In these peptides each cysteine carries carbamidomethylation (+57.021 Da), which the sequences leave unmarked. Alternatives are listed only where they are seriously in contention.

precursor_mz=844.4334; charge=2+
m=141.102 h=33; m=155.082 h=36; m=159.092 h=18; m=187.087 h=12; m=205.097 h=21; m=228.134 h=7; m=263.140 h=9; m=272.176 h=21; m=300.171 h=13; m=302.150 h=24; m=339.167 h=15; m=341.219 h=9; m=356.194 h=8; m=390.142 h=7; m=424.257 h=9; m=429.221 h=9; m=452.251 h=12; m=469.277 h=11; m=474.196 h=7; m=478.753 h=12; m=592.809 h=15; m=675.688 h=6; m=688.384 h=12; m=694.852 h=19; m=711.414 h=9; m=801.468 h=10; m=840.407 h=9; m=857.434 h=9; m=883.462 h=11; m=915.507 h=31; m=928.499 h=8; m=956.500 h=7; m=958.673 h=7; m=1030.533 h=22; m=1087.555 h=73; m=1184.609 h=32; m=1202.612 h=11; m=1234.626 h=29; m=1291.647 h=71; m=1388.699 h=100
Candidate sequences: {"LWPGFGDNIRVIDW": "80%", "LWPGFGDNIRVLDW": "15%"}
Mass alone cannot separate the I and L versions.
Labelled peaks (first sequence): 155.082 -> internal PG; 159.092 -> Imm-W; 187.087 -> y1-H2O; 205.097 -> y1; 228.134 -> internal NI; 272.176 -> a2; 300.171 -> b2; 302.150 -> internal PGF; 474.196 -> internal PGFGD; 688.384 -> y5; 694.852 -> y12++; 801.468 -> y6; 915.507 -> y7; 1030.533 -> y8; 1087.555 -> y9; 1234.626 -> y10; 1291.647 -> y11; 1388.699 -> y12

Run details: Sample species: Caenorhabditis elegans. Sample details: strain: syp-4::ha(ie29); gfp::cosa-1(meIs8); genotype: HA-tagged SYP-4, GFP-tagged COSA-1; material: meiotic nuclei from germline; time: young adult (48 hours after L1); medium: peptone-enriched nematode growth medium with E. coli OP50; treatment: bait: anti-HA antibody (SYP-4::HA); extract: anti-HA immunoprecipitation, in-gel digestion. Proteins were cut into peptides with chymotrypsin.